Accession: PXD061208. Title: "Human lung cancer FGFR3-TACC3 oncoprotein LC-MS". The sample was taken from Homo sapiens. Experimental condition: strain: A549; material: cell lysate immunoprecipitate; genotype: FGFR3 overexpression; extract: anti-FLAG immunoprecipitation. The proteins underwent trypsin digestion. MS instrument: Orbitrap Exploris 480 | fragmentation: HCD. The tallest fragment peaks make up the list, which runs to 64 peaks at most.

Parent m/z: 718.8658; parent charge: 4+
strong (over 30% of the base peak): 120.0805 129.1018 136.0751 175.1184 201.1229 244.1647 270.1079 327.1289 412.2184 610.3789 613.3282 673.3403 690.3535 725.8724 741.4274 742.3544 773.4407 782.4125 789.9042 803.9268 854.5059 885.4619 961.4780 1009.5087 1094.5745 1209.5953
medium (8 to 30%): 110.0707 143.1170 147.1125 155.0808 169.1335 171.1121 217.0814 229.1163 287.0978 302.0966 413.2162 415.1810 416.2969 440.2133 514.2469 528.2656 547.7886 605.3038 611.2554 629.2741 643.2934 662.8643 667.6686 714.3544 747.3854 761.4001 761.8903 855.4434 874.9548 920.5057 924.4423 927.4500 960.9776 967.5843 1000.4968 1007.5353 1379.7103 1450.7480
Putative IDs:
  EVVDEGLIPGDGLGAAGLDSSFYGHLKR [0.99]
PTMs: none | Theoretical neutral mass: 2871.4403 Da | Precursor mass error: -2.2 ppm | Bonds covered: 19 of 27 | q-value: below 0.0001 | From protein: General transcription factor 3C polypeptide 1 (GTF3C1, Q12789) | Species: Homo sapiens | Order taken from the database: E1-V2, V3-G6, G12-L13, G17-L18, G24-H25, L26-K27
Fragment ions: 175.1184: y1 | 416.2969: y3 | 610.3789: y5 | 773.4407: y6 | 920.5057: y7 | 1007.5353: y8 | 1094.5745: y9 | 547.7886: y9^2 | 1209.5953: y10 | 605.3038: y10^2 | 1379.7103: y12 | 690.3535: y12^2 | 1450.7480: y13 | 725.8724: y13^2 | 761.4001: y14^2 | 789.9042: y15^2 | 874.9548: y17^2 | 960.9776: y19^2 | 673.3403: y20^3 | 229.1163: b2 | 629.2741: b6 | 742.3544: b7 | 855.4434: b8 | 1009.5087: b10 | 1000.4968: y20-18^2 | 201.1229: a2 | 714.3544: parent-18^4 | 143.1170: internal GL-28 | 155.0808: internal PG | 171.1121: internal GL | 270.1079: internal PGD | 302.0966: internal DEG | 327.1289: internal PGDG | 415.1810: internal DEGL | 440.2133: internal PGDGL | 110.0707: Imm-H | 120.0805: Imm-F | 136.0751: Imm-Y | 961.4780: y19^2 M+1